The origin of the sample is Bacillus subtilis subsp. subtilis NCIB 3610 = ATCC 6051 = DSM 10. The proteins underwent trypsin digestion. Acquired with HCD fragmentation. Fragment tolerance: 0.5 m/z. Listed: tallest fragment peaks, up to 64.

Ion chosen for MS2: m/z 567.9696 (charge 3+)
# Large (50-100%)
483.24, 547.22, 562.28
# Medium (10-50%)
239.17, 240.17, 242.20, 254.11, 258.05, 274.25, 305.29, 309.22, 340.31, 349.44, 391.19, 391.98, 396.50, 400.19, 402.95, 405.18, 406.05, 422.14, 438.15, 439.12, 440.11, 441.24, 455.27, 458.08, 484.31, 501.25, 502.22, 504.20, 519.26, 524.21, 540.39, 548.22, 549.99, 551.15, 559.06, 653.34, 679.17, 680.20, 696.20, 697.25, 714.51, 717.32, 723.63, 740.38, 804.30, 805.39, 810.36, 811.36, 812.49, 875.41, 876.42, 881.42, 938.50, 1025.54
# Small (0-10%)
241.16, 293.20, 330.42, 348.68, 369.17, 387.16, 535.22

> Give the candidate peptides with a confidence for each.
QKAEEQIASGIPM[Oxidation]KR [0.99]

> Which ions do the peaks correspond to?
y4 547.22 | parent-H2O+++ 562.28 | y8 875.41 | y7 804.30 | y4++ 274.25 | y6 717.32 | b6-NH3 697.25 | y4 iso1 548.22 | y8++ 438.15 | y7++ 402.95 | y7 iso1 805.39 | y8 iso1 876.42 | b4-NH3 440.11

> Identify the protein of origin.
NADPH-dependent reductase BacG (bacG, P39644), residues 208 to 222.

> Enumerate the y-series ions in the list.
y4, y6, y7 and y8.